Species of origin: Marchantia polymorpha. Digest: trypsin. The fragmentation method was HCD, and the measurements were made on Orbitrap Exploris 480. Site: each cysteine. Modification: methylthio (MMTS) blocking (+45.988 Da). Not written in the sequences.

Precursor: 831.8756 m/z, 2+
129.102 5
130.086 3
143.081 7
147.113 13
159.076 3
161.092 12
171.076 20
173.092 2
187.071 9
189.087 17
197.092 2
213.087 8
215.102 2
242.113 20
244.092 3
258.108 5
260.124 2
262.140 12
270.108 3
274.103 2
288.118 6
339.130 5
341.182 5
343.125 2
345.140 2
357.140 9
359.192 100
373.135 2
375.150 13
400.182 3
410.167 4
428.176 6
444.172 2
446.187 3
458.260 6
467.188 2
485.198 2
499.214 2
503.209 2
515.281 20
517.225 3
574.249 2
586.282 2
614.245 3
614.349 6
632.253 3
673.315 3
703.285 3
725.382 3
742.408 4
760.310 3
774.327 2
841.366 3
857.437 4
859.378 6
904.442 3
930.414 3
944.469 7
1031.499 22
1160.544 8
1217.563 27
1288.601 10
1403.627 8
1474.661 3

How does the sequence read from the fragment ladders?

A precursor at m/z 831.8756 with charge 2+ means a neutral mass of 1661.737 Da.

y series, read from the C-terminus, beginning at water plus a proton (19.018):
y1 147.113: +128.095 = K
y2 262.140: +115.027 = D
y3 359.192: +97.052 = P
y4 458.260: +99.068 = V
y5 515.281: +57.021 = G
y6 614.349: +99.068 = V
y7 742.408: +128.059 = Q
y8 857.437: +115.029 = D
y9 944.469: +87.032 = S
y10 1031.499: +87.030 = S
y11 1160.544: +129.045 = E
y12 1217.563: +57.019 = G
y13 1288.601: +71.038 = A
y14 1403.627: +115.026 = D
y15 1474.661: +71.034 = A
End of the y ladder to MH+: 188.08 = possibly S + T (order not shown)

Start at 1.007 (a proton) and follow the b series from the N-terminus:
b2 189.087: +188.080 = possibly G + M, or S + T (order not shown)
b3 260.124: +71.037 = A
b4 375.150: +115.026 = D
b5 446.187: +71.037 = A
b6 503.209: +57.022 = G
b7 632.253: +129.044 = E

From these steps alone: (188.080 Da)ADAGESSDQVGVPDK.

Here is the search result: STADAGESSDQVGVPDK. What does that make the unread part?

The gap of 188.080 is ST, calculated 188.080.
Total: 1661.738 Da calculated, 1661.737 Da from the precursor.

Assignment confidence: secure
Peak assignments:
- 147.11: y1
- 262.14: y2
- 359.19: y3
- 458.26: y4
- 515.28: y5
- 614.35: y6
- 742.41: y7
- 857.44: y8
- 944.47: y9
- 1031.50: y10
- 1160.54: y11
- 1217.56: y12
- 1288.60: y13
- 1403.63: y14
- 1474.66: y15
- 189.09: b2
- 260.12: b3
- 375.15: b4
- 446.19: b5
- 503.21: b6
- 632.25: b7
- 129.10: y1-18
- 130.09: y1-17
- 341.18: y3-18
- 725.38: y7-17
- 171.08: b2-18
- 242.11: b3-18
- 357.14: b4-18
- 428.18: b5-18
- 485.20: b6-18
- 614.25: b7-18
- 161.09: a2
- 159.08: AD-28 internal
- 173.09: TA internal
- 187.07: AD internal
- 213.09: PD internal
- 244.09: DQ internal
- 258.11: ADA internal
- 270.11: TAD-18 internal
- 274.10: GES internal
- 288.12: TAD internal
- 345.14: AGES internal
- 373.14: DAGE internal
- 400.18: DQVG internal